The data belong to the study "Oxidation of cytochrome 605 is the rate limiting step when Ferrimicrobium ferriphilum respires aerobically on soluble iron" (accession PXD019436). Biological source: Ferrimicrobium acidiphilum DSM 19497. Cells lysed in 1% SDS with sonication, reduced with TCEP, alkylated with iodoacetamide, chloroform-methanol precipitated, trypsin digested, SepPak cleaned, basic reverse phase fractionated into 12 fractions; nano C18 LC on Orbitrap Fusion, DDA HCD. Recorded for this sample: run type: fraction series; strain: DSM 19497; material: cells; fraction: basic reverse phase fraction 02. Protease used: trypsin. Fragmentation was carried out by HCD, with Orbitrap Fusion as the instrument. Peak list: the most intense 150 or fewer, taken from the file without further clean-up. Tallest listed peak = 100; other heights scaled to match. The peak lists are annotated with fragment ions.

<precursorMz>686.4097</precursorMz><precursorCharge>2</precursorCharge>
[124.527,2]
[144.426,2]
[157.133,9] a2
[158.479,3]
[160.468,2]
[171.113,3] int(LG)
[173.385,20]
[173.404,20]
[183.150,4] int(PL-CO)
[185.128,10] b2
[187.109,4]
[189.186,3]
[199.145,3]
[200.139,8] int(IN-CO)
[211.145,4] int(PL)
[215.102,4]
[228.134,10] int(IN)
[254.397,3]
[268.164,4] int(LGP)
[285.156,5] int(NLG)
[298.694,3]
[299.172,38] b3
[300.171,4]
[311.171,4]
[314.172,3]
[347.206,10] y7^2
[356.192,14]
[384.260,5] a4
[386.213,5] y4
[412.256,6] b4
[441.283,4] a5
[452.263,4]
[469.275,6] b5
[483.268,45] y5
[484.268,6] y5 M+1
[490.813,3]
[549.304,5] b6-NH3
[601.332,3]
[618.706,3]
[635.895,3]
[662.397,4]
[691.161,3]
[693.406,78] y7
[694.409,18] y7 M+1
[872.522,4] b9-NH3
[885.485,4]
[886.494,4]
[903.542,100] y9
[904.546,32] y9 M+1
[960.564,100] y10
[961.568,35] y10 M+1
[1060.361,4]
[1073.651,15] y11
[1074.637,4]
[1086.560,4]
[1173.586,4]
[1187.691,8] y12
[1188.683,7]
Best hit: AINLGPLPLPPGGR (prob. 0.99)
Monoisotopic mass: 1370.8034 Da
Species: Ferrimicrobium acidiphilum
Measured neutral mass: 1370.805 Da
Cleavage: one end was not made by the enzyme
Residues whose order the peaks leave open: A1-I2, P6-L7, P8-L9, P11-R14